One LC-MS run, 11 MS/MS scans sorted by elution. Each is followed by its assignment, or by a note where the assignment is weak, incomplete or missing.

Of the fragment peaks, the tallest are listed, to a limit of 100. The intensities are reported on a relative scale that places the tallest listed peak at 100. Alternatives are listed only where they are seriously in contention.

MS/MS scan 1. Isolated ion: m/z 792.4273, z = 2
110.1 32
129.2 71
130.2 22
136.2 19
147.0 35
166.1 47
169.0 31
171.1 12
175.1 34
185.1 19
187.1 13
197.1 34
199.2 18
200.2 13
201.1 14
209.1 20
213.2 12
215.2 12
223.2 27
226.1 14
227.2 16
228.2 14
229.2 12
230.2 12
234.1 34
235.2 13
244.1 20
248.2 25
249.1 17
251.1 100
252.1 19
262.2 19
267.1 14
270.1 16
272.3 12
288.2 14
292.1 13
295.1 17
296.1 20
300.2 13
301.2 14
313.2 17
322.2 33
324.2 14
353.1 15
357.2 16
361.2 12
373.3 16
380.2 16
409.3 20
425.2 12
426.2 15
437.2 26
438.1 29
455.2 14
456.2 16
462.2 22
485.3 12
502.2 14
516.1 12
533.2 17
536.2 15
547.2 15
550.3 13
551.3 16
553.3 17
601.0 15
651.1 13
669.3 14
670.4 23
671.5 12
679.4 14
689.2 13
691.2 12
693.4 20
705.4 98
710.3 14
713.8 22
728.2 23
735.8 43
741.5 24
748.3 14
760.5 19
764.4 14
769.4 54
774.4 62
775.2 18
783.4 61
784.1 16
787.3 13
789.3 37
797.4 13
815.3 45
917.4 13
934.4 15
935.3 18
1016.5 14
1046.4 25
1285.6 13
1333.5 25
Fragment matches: 147.0 is y1; 248.2 is y2; 361.2 is y3; 462.2 is y4; 934.4 is y9; 735.8 is y14++; 251.1 is b2; 322.2 is b3; 437.2 is b4; 550.3 is b5; 764.4 is b7; 129.2 is y1-H2O; 1016.5 is y10-NH3; 223.2 is a2; 409.3 is a4; 533.2 is y5 or b5-NH3; 783.4 is p-H2O++; 110.1 is imm(H)
Best match: IHADLVDQGTATITK with an M+1 precursor
Chance of being right: 0.99

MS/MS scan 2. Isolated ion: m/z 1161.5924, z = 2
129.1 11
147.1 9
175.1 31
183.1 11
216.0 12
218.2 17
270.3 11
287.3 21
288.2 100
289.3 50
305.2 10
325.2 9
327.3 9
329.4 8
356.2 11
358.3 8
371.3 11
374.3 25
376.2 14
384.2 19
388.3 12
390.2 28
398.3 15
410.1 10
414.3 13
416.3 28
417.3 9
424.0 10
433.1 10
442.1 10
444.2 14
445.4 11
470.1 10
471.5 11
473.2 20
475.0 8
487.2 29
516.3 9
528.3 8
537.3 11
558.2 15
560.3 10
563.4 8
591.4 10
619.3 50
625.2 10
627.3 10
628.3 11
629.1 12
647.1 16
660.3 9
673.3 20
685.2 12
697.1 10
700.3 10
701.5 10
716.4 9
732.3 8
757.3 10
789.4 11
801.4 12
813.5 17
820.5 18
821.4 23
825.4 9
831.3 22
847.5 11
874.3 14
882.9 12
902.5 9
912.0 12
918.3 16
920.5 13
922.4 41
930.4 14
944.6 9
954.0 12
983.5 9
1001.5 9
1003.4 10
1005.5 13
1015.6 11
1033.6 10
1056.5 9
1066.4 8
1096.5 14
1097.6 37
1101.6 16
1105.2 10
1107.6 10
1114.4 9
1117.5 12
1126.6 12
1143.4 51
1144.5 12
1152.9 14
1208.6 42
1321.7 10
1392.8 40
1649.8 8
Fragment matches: 147.1 is y1; 218.2 is y2; 390.2 is y4; 619.3 is y7; 821.4 is y9; 922.4 is y10; 1107.6 is y11; 1208.6 is y12; 1321.7 is y13; 1392.8 is y14; 697.1 is y14++; 1649.8 is y17; 954.0 is y20++; 1105.2 is y23++; 288.2 is b3; 416.3 is b4; 487.2 is b5; 558.2 is b6; 673.3 is b7; 831.3 is b9; 930.4 is b10; 1001.5 is b11; 129.1 is y1-H2O; 183.1 is b2-H2O; 470.1 is b5-NH3; 983.5 is b11-H2O; 1097.6 is b12-NH3; 388.3 is a4; 732.3 is a8; 902.5 is a10; 417.3 is b4 iso1
Best match: LSSQAADSAVAITK[+57.0215]TSDGTATAAK
Chance of being right: 0.75

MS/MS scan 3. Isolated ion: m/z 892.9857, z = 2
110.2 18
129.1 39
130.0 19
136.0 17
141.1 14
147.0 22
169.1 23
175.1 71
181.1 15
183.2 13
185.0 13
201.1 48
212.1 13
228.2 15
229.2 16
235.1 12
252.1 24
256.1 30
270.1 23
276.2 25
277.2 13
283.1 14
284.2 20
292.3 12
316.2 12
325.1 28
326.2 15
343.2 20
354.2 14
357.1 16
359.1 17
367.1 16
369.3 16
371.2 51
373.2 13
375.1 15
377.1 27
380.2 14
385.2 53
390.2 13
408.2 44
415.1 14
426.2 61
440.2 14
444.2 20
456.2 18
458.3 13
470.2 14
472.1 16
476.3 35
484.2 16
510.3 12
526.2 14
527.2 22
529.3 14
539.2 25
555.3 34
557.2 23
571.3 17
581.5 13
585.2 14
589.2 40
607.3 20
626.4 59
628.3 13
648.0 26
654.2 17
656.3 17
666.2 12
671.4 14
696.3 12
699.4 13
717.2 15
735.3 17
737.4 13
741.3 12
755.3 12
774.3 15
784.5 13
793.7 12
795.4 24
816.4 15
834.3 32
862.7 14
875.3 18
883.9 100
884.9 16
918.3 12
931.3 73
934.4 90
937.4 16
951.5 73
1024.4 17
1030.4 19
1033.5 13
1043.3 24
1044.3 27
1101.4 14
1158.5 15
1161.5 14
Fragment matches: 175.1 is y1; 371.2 is y3; 527.2 is y4; 626.4 is y5; 755.3 is y6; 951.5 is y8; 476.3 is y8++; 671.4 is y11++; 343.2 is b4; 444.2 is b5; 607.3 is b6; 735.3 is b7; 834.3 is b8; 931.3 is b9; 1030.4 is b10; 510.3 is y4-NH3; 737.4 is y6-H2O; 1033.5 is y9-NH3; 181.1 is b2-H2O; 325.1 is b4-H2O; 426.2 is b5-H2O; 589.2 is b6-H2O; 717.2 is b7-H2O; 256.1 is b3 or y2-H2O; 883.9 is p-H2O++; 136.0 is imm(Y)
Best match: [+42.0106]-VGGSTYQVPVEVRPVR
Chance of being right: 0.90

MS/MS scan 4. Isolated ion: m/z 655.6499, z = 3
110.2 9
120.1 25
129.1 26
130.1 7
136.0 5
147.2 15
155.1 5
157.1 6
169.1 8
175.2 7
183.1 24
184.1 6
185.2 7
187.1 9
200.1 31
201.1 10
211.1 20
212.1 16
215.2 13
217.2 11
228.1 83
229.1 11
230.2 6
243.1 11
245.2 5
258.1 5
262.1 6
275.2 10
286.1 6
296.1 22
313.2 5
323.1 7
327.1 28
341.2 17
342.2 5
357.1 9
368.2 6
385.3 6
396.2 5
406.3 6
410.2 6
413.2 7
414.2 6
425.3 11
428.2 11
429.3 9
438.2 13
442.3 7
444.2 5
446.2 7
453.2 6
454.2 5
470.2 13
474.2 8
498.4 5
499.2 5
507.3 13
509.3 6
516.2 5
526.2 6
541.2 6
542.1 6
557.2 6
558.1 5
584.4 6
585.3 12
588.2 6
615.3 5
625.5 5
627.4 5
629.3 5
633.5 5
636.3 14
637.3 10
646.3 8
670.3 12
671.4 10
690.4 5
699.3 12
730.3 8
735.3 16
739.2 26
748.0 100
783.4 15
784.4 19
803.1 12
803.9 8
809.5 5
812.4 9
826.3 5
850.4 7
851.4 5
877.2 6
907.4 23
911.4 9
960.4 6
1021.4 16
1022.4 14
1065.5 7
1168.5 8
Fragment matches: 147.2 is y1; 526.2 is y4; 627.4 is y5; 228.1 is b2; 413.2 is b4; 129.1 is y1-H2O; 396.2 is b4-NH3; 200.1 is a2; 136.0 is imm(Y)
Best match: ARANNSGRNPNWTSYEK
Chance of being right: 0.90

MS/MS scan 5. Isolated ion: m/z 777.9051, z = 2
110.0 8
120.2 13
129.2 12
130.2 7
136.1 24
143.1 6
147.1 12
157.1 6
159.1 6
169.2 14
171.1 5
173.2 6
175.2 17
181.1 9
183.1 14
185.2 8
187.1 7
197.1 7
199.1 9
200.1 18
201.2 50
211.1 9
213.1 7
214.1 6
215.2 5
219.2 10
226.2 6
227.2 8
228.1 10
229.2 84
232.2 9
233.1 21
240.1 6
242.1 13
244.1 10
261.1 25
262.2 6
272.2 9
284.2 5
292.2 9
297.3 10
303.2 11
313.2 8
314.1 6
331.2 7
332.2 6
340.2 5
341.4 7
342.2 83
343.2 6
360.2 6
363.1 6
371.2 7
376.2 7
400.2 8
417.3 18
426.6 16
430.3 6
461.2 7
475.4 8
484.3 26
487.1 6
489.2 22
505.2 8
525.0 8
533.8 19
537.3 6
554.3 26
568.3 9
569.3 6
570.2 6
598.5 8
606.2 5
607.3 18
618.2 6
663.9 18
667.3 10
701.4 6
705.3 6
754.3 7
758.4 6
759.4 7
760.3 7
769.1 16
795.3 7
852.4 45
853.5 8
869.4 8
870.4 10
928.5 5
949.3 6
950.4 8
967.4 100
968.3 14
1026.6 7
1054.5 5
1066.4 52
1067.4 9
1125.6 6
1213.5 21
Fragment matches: 175.2 is y1; 232.2 is y2; 303.2 is y3; 417.3 is y4; 554.3 is y5; 667.3 is y6; 795.3 is y7; 852.4 is y8; 967.4 is y9; 484.3 is y9++; 1066.4 is y10; 533.8 is y10++; 1213.5 is y11; 607.3 is y11++; 663.9 is y12++; 229.2 is b2; 342.2 is b3; 489.2 is b4; 157.1 is y1-H2O; 400.2 is y4-NH3; 537.3 is y5-NH3; 950.4 is y9-NH3; 211.1 is b2-H2O; 870.4 is b8-H2O; 201.2 is a2; 461.2 is a4; 769.1 is p-H2O++; 110.0 is imm(H); 120.2 is imm(F); 853.5 is y8 iso1; 968.3 is y9 iso1; 1067.4 is y10 iso1
Best match: DILFVN[+0.9840]GQIHNAGR
Chance of being right: 0.99

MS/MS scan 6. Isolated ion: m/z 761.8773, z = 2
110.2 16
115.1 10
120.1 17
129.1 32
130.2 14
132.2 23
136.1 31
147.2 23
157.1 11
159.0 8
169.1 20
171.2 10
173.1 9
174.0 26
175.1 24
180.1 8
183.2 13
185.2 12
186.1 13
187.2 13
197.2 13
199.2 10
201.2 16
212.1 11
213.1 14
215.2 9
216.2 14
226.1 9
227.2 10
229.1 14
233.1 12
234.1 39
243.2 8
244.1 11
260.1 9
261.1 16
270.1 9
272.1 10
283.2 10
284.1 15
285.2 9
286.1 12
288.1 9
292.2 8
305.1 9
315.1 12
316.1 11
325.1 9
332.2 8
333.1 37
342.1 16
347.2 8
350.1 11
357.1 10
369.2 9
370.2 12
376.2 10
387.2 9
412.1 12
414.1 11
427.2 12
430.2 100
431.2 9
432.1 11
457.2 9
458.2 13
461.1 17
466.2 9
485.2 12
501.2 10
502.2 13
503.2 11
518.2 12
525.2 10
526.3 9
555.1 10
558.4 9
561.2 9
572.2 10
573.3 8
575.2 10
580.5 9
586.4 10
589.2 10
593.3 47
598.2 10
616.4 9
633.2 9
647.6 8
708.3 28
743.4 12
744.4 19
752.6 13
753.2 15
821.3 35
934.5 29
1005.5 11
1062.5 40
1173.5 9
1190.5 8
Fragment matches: 147.2 is y1; 234.1 is y2; 333.1 is y3; 430.2 is y4; 593.3 is y5; 708.3 is y6; 821.3 is y7; 934.5 is y8; 1005.5 is y9; 1062.5 is y10; 461.1 is b3; 518.2 is b4; 589.2 is b5; 1190.5 is b10; 129.1 is y1-H2O; 575.2 is y5-H2O; 501.2 is b4-NH3; 572.2 is b5-NH3; 1173.5 is b10-NH3; 305.1 is a2; 315.1 is y3-H2O or b2-H2O; 136.1 is imm(Y); 431.2 is y4 iso1
Best match: NW[+31.9898]QGALLDYPVSK
Chance of being right: 0.80

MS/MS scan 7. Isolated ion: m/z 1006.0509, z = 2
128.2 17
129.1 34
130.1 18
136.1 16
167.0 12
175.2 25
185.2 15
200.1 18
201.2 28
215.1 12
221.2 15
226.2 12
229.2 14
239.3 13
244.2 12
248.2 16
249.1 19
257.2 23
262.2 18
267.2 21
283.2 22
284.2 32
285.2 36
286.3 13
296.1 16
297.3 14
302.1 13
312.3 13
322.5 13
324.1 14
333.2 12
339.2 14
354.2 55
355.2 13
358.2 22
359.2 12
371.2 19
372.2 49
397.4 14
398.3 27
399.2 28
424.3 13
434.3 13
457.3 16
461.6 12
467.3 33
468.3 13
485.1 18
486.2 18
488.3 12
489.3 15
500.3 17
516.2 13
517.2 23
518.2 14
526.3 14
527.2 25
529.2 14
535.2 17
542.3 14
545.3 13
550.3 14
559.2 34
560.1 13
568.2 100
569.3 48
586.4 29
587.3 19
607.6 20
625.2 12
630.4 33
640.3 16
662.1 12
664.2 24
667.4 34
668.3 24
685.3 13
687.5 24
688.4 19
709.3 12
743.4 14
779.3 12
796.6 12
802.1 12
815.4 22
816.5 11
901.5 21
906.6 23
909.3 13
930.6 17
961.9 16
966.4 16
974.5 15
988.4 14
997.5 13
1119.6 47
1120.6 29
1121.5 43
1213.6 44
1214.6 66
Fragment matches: 248.2 is y2; 434.3 is y4; 630.4 is y6; 687.5 is y7; 815.4 is y8; 930.6 is y9; 559.2 is y11++; 1213.6 is y12; 607.6 is y12++; 285.2 is b2; 372.2 is b3; 485.1 is b4; 586.4 is b5; 685.3 is b6; 129.1 is y1-H2O; 267.2 is b2-H2O; 354.2 is b3-H2O; 467.3 is b4-H2O; 667.4 is b6-H2O; 128.2 is a1; 257.2 is a2; 457.3 is a4; 355.2 is b3-H2O iso1; 468.3 is b4-H2O iso1; 816.5 is y8 iso1
Best match: [+42.0106]-LESITVLPADDKGPVSVTK
Chance of being right: 0.90

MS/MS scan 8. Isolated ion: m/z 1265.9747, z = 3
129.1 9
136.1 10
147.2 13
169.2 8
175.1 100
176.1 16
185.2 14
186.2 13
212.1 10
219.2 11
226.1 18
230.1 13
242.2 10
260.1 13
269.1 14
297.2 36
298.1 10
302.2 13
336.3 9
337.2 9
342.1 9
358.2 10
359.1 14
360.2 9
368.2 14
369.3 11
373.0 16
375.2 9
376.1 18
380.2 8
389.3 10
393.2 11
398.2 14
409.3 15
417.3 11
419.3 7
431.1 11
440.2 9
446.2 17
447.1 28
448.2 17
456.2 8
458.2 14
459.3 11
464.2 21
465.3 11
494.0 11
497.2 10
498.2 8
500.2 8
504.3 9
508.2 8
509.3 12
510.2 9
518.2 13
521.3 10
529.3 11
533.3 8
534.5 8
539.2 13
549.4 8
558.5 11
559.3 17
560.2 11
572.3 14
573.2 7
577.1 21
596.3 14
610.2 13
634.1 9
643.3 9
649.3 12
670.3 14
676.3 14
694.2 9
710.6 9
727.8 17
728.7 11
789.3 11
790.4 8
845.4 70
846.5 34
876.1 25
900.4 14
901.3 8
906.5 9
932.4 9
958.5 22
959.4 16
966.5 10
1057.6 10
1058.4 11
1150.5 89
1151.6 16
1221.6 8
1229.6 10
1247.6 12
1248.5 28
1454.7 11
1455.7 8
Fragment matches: 147.2 is y1; 260.1 is y2; 448.2 is y4; 649.3 is y6; 845.4 is y8; 958.5 is y9; 1057.6 is y10; 529.3 is y10++; 1229.6 is y12; 1454.7 is y14; 876.1 is y17++; 230.1 is b2; 900.4 is b18++; 376.1 is b3-NH3; 446.2 is b4-H2O; 447.1 is b4-NH3; 464.2 is b4 or b8++; 727.8 is y14++ or b14++; 136.1 is imm(Y); 846.5 is y8 iso1; 959.4 is y9 iso1; 1455.7 is y14 iso1
Best match: QTYALPPRPDLSGGMGSASSAPAQPQGDVLPVSNSTLK with an M+1 precursor
Chance of being right: 0.90

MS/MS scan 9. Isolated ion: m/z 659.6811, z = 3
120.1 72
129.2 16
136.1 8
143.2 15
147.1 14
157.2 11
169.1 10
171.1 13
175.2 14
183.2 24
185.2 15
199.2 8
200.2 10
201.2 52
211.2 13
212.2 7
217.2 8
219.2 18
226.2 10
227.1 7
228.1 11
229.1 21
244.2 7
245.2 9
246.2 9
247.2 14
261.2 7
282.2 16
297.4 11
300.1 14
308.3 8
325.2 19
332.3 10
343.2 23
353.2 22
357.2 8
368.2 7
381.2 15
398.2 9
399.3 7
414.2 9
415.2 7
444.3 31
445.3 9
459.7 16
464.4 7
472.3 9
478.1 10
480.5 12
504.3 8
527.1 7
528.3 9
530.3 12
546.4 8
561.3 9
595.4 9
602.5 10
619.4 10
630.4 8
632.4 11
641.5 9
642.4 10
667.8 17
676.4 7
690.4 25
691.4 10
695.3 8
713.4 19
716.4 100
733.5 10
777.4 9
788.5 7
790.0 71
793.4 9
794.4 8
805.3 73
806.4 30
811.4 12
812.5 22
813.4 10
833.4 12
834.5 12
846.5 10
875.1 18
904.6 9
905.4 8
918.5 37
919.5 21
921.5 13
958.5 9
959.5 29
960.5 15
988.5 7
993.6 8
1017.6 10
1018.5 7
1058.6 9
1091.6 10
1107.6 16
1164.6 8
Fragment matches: 147.1 is y1; 246.2 is y2; 444.3 is y4; 630.4 is y5; 793.4 is y6; 921.5 is y7; 1107.6 is y9; 632.4 is y11++; 667.8 is y12++; 716.4 is y13++; 790.0 is y14++; 527.1 is y14+++; 875.1 is y16++; 229.1 is b2; 300.1 is b3; 546.4 is b5; 228.1 is y2-H2O; 282.2 is b3-H2O; 381.2 is b4-H2O; 201.2 is a2; 120.1 is imm(F); 136.1 is imm(Y); 445.3 is y4 iso1
Best match: EVAVFPAGVADKYWPTVK
Chance of being right: 0.90

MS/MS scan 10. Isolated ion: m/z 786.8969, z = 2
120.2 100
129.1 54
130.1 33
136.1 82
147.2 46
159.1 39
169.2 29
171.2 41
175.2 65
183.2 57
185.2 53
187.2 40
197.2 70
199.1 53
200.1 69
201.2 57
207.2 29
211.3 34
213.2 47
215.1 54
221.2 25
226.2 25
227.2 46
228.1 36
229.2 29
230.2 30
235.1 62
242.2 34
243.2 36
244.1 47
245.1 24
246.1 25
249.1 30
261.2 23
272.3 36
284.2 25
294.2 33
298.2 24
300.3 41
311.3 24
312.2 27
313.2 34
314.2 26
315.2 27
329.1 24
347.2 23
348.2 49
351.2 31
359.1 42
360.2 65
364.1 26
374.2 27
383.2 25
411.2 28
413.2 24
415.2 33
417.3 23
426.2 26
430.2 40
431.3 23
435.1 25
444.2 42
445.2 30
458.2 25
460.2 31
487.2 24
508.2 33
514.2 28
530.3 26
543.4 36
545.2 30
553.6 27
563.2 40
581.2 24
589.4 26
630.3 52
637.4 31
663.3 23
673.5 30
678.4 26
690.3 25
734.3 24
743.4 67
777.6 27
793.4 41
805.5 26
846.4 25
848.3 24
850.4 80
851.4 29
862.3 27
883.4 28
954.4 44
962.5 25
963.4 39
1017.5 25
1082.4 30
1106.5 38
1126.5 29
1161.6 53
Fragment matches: 175.2 is y1; 508.2 is y4; 637.4 is y5; 883.4 is y7; 954.4 is y8; 1082.4 is y9; 197.2 is b2; 360.2 is b3; 690.3 is b6; 169.2 is a2; 120.2 is imm(F); 136.1 is imm(Y)
Best match: [+26.0157]-LGYMQAFVEYGIR
Chance of being right: 0.40

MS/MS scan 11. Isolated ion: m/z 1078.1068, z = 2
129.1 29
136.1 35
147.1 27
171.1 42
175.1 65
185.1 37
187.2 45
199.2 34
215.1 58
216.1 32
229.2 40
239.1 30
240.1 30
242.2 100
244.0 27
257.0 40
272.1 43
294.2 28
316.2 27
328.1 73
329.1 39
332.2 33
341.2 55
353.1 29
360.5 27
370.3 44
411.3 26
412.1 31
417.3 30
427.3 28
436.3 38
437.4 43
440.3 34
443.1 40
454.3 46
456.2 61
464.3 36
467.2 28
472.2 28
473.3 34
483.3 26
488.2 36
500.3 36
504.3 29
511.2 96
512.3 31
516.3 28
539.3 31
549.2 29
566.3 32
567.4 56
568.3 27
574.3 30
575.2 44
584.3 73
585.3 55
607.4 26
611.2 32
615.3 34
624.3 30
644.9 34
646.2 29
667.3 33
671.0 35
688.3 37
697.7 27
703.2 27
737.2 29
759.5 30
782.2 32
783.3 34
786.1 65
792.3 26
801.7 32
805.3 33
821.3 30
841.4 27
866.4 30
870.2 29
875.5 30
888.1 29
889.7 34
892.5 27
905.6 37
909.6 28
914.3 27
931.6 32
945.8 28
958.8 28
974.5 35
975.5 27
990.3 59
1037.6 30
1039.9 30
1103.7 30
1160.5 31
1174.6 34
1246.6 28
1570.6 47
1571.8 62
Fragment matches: 147.1 is y1; 488.2 is y4; 575.2 is y5; 688.3 is y6; 759.5 is y7; 975.5 is y9; 1246.6 is y12; 624.3 is y12++; 1571.8 is y15; 215.1 is b2; 328.1 is b3; 456.2 is b4; 584.3 is b5; 909.6 is b8; 129.1 is y1-H2O; 841.4 is y16-H2O++; 566.3 is b5-H2O; 892.5 is b8-NH3; 187.2 is a2
Best match: TLLQQPDLASLSEALSQ[+0.9840]LVK
Chance of being right: 0.75
Close rivals: TLLQQPDLASLSEALSQLVK with an M+1 precursor (0.15)

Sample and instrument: The sample comes from Salmonella phage SPN3US. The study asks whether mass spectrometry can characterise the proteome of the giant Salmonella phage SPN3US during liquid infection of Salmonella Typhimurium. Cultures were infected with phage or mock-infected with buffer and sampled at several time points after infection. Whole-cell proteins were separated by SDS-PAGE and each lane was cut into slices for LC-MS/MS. Protease used: trypsin. Data acquired on Orbitrap Fusion Lumos. Fragment m/z values are accurate only to about 0.5.